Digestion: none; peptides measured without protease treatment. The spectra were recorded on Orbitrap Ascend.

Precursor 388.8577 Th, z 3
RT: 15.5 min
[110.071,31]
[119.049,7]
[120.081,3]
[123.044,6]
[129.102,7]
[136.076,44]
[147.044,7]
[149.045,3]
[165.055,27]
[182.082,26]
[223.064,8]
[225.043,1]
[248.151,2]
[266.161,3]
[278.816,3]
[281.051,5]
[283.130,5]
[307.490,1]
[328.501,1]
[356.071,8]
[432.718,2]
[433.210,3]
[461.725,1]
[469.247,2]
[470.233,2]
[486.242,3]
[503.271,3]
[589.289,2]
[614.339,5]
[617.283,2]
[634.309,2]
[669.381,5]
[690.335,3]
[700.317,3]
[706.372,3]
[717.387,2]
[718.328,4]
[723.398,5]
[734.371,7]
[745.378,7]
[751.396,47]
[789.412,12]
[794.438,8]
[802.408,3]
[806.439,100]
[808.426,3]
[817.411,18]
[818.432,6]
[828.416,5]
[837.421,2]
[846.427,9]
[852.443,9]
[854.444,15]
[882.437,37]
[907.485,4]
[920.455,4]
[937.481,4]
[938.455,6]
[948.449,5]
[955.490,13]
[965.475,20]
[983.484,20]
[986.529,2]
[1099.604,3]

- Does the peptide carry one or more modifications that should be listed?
  None to report.

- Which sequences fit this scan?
  HKNRTNMTY, probability 99%

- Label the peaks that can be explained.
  [(182.082, "y1+"), (283.130, "y2+"), (266.161, "b2+"), (751.396, "b6+"), (882.437, "b7+"), (983.484, "b8+"), (248.151, "b2-H2O+"), (734.371, "b6-NH3+"), (432.718, "b7-H2O++"), (433.210, "b7-NH3++"), (965.475, "b8-H2O+"), (723.398, "a6+"), (854.444, "a7+"), (955.490, "a8+"), (486.242, "int. NRTN"), (110.071, "imm. H"), (136.076, "imm. Y")]

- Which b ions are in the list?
  b2, b6, b7 and b8.

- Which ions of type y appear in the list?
  y1 and y2.

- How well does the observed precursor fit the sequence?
  The m/z calculates to 388.8575, so the error is +0.6 ppm.